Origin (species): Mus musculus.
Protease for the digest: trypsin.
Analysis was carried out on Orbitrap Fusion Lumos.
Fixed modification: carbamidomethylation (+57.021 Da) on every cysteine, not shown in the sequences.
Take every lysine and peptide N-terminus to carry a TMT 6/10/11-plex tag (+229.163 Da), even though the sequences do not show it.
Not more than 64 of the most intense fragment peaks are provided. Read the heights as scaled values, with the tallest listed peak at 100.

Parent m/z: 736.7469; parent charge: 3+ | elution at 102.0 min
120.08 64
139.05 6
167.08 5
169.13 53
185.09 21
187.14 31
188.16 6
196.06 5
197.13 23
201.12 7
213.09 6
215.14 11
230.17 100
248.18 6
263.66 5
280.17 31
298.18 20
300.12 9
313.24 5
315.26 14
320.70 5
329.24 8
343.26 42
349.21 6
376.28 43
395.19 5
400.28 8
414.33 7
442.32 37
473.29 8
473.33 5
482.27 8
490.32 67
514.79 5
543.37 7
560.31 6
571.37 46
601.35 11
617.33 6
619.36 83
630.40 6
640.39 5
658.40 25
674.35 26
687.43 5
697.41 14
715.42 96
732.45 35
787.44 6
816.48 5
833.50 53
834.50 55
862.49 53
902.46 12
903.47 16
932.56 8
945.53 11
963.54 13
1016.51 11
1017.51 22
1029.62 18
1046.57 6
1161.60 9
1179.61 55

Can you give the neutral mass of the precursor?
2207.219 Da; that is (m/z − 1.00728) times 3.

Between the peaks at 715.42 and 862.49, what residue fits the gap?
The peaks are 147.07 apart, matching phenylalanine (F) with residue mass 147.07.

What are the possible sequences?
* LVESGFTTDPVTIENK 99%

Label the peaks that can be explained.
230.17 tag ion | 715.42 b5 | 619.36 y3 | 490.32 y2 | 120.08 immonium F | 1179.61 b9 | 834.50 a6 | 862.49 b6 | 833.50 y5 | 169.13 int. PV-CO | 571.37 b3 | 376.28 y1 | 343.26 b1 | 442.32 b2 | 732.45 y4 | 187.14 int. TI-CO | 280.17 int. PVT-H2O | 658.40 b4 | 197.13 int. PV | 185.09 int. DP-CO | 298.18 int. PVT | 1029.62 y7 | 315.26 a1 | 697.41 b5-H2O | 963.54 b7 | 601.35 y3-H2O | 215.14 int. TI | 945.53 b7-H2O | 1161.60 b9-H2O | 932.56 y6 | 473.29 y2-NH3 | 543.37 a3 | 201.12 int. VT | 414.33 a2 | 213.09 int. DP | 630.40 a4 | 1046.57 b8-H2O | 687.43 a5 | 640.39 b4-H2O | 816.48 y5-NH3

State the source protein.
Immunoglobulin heavy constant mu (Ighm, P01872), residues 155 to 170.

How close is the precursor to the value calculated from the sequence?
A theoretical m/z of 736.7436 puts the error at +4.4 ppm.